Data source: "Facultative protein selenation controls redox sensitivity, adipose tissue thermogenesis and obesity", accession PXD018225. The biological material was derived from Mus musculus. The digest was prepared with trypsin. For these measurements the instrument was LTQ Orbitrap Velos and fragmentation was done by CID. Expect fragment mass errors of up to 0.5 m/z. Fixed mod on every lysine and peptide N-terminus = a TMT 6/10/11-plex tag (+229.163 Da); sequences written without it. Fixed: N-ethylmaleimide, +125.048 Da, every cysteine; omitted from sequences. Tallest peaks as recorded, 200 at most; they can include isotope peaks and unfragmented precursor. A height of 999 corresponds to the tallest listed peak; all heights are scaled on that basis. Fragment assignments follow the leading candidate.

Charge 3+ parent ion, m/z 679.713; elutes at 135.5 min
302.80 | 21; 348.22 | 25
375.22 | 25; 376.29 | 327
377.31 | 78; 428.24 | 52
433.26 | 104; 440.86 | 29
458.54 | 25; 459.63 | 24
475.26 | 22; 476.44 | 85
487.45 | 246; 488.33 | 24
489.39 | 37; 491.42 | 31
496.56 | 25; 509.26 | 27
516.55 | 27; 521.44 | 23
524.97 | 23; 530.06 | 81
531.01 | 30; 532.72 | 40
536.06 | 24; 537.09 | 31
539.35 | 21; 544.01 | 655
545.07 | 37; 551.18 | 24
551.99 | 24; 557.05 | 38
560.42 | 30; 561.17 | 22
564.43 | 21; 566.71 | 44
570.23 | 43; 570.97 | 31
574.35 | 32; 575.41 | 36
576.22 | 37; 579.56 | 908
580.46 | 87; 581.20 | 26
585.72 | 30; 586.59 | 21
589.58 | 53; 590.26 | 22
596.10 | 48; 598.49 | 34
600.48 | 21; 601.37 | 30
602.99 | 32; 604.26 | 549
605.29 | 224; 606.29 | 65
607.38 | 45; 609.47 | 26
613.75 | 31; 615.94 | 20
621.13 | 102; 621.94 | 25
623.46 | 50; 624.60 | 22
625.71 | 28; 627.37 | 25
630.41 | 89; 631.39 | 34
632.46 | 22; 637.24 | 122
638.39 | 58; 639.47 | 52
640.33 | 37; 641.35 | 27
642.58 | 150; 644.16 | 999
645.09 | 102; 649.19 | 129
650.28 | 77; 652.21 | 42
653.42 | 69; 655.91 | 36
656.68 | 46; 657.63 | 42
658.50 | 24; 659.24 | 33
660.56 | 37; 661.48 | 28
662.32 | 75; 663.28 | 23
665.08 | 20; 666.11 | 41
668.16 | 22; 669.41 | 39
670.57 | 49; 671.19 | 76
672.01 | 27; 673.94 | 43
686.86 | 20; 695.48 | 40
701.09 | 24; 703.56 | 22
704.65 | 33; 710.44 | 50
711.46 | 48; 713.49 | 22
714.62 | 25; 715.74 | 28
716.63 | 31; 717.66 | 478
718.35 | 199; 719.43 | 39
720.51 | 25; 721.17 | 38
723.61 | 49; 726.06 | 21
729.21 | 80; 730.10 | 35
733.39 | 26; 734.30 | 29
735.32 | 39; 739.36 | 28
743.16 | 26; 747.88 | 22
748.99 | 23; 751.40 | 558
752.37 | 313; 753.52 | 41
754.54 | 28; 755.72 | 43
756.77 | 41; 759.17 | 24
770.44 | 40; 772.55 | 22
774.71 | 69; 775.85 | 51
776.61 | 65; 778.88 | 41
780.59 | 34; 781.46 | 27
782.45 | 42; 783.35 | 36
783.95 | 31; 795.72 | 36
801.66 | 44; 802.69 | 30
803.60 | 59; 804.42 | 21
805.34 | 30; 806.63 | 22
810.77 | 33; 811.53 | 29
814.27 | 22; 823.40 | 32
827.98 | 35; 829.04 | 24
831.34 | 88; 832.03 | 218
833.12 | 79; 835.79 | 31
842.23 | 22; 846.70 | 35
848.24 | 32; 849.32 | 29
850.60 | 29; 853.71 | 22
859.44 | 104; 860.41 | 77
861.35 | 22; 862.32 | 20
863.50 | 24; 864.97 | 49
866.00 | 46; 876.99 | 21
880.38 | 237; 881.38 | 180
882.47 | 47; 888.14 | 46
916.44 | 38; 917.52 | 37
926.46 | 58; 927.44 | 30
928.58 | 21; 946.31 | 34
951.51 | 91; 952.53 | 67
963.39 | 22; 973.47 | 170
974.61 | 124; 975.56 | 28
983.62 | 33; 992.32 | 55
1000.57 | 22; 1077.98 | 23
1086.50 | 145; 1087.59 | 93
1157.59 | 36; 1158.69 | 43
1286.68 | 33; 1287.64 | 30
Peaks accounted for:
644.16 → b10^2
579.56 → b9^2
544.01 → b8^2
751.40 → y3 or y11^2
604.26 → y2
717.66 → b11^2
376.29 → y1
487.45 → b7^2
880.38 → y4
605.29 → y2 isotope
718.35 → a4
973.47 → b7
1086.50 → b8
649.19 → b3
974.61 → b7 isotope
637.24 → y9-H2O^2
859.44 → b5
1087.59 → b8 isotope
951.51 → y5
831.34 → b12^2
476.44 → y5^2
377.31 → y1 isotope
952.53 → y5 isotope
916.44 → b6
1157.59 → b9
1286.68 → b10
1287.64 → b10 isotope
First choice: E(me)YLPIGGLAEFCK
Reliability: 0.85
Elemental formula: C90[13C]8H151N17[15N]2O25S
Calculated monoisotopic mass: 2036.1058 Da
Cleavages seen: 9 of 12
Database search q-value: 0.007
Protein match: Aspartate aminotransferase, mitochondrial (Got2, P05202)
Residues: 95-107
Observed mass: 2036.117 Da
Residues the ladder does not order: E1-L3, P4-I5